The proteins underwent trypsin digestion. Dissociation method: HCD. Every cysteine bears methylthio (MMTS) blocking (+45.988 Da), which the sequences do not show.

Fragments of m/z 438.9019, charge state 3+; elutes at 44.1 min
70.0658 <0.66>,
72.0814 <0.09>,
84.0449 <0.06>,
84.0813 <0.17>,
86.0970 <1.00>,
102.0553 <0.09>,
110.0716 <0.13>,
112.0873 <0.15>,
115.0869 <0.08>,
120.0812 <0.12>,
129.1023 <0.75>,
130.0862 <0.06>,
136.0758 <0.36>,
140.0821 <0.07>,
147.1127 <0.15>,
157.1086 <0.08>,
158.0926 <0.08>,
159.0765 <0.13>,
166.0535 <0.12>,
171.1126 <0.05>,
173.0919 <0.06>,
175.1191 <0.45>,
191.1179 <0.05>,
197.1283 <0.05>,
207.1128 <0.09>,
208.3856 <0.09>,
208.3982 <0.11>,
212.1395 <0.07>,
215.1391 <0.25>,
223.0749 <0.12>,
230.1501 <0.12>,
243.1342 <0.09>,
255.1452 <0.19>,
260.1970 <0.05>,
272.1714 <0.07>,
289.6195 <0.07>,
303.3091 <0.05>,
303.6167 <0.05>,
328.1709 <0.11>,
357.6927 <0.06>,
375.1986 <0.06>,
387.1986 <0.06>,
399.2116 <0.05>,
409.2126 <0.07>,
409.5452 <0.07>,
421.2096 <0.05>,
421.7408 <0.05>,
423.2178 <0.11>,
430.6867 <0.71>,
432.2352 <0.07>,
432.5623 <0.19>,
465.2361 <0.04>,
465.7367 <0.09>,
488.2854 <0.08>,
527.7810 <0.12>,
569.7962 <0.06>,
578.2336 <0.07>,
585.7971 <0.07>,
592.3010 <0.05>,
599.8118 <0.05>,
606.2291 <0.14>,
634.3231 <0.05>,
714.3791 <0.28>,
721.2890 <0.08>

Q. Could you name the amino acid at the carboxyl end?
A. Residue: arginine (R).

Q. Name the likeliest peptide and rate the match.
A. LEETKPEIAER
Certainty: 0.99
Next best: none

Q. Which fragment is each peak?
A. 70.0658 immonium P, 84.0449 immonium E-18, 84.0813 immonium K-17, 86.0970 immonium L/I, 102.0553 immonium E, 112.0873 immonium R-17, 157.1086 y1-18, 158.0926 y1-17, 175.1191 y1, 215.1391 a2, 243.1342 b2, 357.6927 y6^2, 375.1986 y3, 421.7408 y7^2, 488.2854 y4, 527.7810 y9-18^2, 592.3010 y10-18^2, 714.3791 y6

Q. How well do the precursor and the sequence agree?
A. Theoretical m/z 438.9015; mass error +0.9 ppm.

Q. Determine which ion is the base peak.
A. m/z 86.0970 is identified as immonium L/I, representing the immonium ion of leucine or isoleucine.

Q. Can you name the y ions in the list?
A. y1, y3, y4, y6 and y7.